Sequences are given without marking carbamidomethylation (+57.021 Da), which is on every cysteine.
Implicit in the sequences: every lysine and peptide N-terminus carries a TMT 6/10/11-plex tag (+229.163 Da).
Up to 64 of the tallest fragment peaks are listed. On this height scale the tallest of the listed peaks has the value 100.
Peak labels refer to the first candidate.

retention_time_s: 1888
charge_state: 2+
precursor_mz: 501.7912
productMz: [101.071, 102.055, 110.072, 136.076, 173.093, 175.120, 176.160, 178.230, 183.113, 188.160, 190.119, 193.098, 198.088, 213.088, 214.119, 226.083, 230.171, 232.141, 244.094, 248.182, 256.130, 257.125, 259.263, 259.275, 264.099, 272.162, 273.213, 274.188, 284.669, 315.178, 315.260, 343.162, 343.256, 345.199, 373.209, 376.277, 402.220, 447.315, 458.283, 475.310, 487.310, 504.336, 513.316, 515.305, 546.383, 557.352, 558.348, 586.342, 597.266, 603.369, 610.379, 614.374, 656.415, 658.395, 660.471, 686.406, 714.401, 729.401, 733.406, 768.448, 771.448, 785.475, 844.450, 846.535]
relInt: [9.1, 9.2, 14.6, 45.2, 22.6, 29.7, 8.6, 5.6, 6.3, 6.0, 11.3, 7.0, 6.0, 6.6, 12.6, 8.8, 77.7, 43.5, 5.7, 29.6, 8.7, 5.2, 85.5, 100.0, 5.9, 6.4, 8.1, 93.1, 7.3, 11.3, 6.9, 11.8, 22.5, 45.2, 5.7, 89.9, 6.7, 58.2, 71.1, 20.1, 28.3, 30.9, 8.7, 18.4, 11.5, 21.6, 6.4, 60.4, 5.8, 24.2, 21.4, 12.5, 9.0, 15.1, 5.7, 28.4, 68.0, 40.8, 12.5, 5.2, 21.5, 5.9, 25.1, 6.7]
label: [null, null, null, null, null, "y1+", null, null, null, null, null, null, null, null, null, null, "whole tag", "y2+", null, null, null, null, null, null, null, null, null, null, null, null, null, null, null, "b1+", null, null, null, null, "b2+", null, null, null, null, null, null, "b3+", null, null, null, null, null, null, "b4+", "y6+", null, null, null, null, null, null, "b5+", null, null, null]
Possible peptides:
- DIVVDGR [high, 98%]
PTMs: only the fixed ones
Elemental formula: C40[13C]4H76N11[15N]O14
Mass error: -3.0 ppm
Bonds covered: 6 of 6
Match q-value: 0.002
From protein: Lipoate-protein ligase LplJ (lplJ, O07608)
Organism: Bacillus subtilis
Precursor neutral mass: 1001.568 Da
Order taken from the database: none

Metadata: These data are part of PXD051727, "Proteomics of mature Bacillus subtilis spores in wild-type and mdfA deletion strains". Species sampled: Bacillus subtilis PY79. Experimental condition: strain: PY79; material: mature spores; extract: high pH reversed-phase peptide fraction; fraction: 1. The proteins were cleaved with trypsin. MS instrument: Orbitrap Fusion.